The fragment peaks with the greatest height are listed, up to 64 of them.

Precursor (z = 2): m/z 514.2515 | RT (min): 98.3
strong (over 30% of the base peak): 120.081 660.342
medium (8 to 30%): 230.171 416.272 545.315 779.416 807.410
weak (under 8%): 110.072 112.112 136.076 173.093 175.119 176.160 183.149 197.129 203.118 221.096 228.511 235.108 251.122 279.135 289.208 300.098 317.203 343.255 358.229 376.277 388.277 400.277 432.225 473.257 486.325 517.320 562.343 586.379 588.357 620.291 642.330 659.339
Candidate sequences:
1) (+229.16)-SVEDFMA - probable
Modifications: a TMT 6/10/11-plex tag on the N-terminus | Precursor error: -1.0 ppm | Explained intensity: 81% | Measured neutral mass: 1026.488 Da | Peptide ends: one end was not made by the enzyme | Order taken from the database: M6-A7
Ions assigned:
- 120.08: immonium F
- 221.10: y(2)+
- 230.17: cleaved tag
- 289.21: a(1)+
- 317.20: b(1)+
- 388.28: a(2)+
- 416.27: b(2)+
- 517.32: a(3)+
- 545.32: b(3)+
- 642.33: b(4)-H2O+
- 660.34: b(4)+
- 779.42: a(5)+
- 807.41: b(5)+

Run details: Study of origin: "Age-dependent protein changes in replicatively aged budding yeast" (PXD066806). The sample originates from Saccharomyces cerevisiae. Conditions of this sample: strain: BY4743 (diploid); material: isolated nuclei. Digest: trypsin. The instrument in this experiment was Q Exactive.